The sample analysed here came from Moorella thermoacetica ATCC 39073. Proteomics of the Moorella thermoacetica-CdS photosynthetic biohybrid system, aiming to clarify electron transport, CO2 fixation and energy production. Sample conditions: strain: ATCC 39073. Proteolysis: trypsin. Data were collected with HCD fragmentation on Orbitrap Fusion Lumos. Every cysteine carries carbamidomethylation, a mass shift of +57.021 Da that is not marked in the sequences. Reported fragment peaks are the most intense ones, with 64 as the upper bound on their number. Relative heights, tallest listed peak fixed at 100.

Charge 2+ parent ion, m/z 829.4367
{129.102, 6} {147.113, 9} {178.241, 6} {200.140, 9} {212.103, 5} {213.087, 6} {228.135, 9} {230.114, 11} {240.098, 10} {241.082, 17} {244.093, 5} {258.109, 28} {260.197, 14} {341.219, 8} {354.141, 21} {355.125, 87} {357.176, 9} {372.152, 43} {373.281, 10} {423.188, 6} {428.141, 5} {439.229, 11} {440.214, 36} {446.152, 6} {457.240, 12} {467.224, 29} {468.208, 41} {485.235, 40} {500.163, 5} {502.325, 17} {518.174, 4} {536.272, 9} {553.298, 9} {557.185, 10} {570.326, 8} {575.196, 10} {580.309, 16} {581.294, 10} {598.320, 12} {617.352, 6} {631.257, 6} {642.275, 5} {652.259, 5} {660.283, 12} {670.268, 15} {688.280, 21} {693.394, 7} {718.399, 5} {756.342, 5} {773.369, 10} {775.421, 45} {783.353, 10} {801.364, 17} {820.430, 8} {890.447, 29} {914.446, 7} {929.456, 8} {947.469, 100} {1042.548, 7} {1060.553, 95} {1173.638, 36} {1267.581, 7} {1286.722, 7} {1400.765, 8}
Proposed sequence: QENLIIGN[Deamidated]GTDEILK
Chance of being right: 0.99
Alternative assignments: nothing close
Mods: deamidation on N8 | Calculated mass: 1656.8570 Da | Error: +1.1 ppm | Explained intensity: 78% | Bond coverage: 13 of 14 | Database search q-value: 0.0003 | Order not fixed by the main ion series: Q1-E2
Peak identities: 129.102 is y1-H2O+ | 147.113 is y1+ | 200.140 is internal NL-CO | 228.135 is internal NL | 230.114 is a2+ | 240.098 is b2-H2O+ | 241.082 is b2-NH3+ | 244.093 is internal EN | 258.109 is b2+ | 260.197 is y2+ | 341.219 is internal NLI | 354.141 is b3-H2O+ | 355.125 is b3-NH3+ | 357.176 is internal ENL | 372.152 is b3+ | 373.281 is y3+ | 457.240 is a4+ | 467.224 is b4-H2O+ | 468.208 is b4-NH3+ | 485.235 is b4+ | 502.325 is y4+ | 570.326 is a5+ | 580.309 is b5-H2O+ | 581.294 is b5-NH3+ | 598.320 is b5+ | 617.352 is y5+ | 693.394 is b6-H2O+ | 718.399 is y6+ | 775.421 is y7+ | 820.430 is p-H2O++ | 890.447 is y8+ | 929.456 is y9-H2O+ | 947.469 is y9+ | 1042.548 is y10-H2O+ | 1060.553 is y10+ | 1173.638 is y11+ | 1267.581 is b12-H2O+ | 1286.722 is y12+ | 1400.765 is y13+